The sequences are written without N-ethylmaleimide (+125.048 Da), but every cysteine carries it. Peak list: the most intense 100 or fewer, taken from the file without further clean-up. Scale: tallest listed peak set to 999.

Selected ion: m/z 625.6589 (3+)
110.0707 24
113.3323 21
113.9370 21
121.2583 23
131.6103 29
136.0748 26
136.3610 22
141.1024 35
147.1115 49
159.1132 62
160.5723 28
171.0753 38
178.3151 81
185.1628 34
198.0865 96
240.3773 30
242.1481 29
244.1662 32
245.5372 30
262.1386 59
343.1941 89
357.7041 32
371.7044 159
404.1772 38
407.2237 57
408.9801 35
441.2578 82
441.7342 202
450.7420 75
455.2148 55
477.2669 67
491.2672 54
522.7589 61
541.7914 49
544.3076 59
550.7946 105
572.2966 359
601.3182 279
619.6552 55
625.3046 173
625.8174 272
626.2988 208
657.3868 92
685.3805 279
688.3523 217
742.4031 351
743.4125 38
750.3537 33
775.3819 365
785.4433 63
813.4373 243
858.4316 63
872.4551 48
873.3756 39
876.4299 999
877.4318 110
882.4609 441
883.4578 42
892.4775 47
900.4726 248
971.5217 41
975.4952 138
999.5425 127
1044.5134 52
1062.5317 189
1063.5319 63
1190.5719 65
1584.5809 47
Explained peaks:
- 147.1115: y1
- 262.1386: y2
- 601.3182: y5
- 688.3523: y6
- 775.3819: y7
- 876.4299: y8
- 975.4952: y9
- 1062.5317: y10
- 441.2578: b5
- 572.2966: b6
- 685.3805: b7
- 343.1941: b7++
- 742.4031: b8
- 371.7044: b8++
- 813.4373: b9
- 407.2237: b9++
- 900.4726: b10
- 450.7420: b10++
- 999.5425: b11
- 550.7946: b12++
- 1044.5134: y10-H2O
- 522.7589: y10-H2O++
- 882.4609: b10-H2O
- 441.7342: b10-H2O++
- 491.2672: b11-H2O++
- 541.7914: b12-H2O++
- 657.3868: a7
- 785.4433: a9
- 619.6552: precursor-H2O+++
- 242.1481: int IGA
- 455.2148: int PELD
- 743.4125: b8 M+1
- 877.4318: y8 M+1
- 883.4578: b10-H2O M+1
- 1063.5319: y10 M+1
Proposed peptide: RAGVGMIGASVTSSPELDK
Confidence: 99%
PTMs: none
Calculated mass: 1873.9568 Da
Neutral mass: 1873.955 Da
Stretches of unproven order: R1-G5, P15-L17

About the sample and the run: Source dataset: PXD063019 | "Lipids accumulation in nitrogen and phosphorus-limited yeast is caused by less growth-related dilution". The study covers Yarrowia lipolytica and Rhodotorula toruloides. Conditions of this sample: strain: IFO0880; material: cells; method: label-free data-dependent acquisition, Orbitrap Fusion Lumos. Digestion of the proteins employed trypsin. Fragmentation technique: HCD.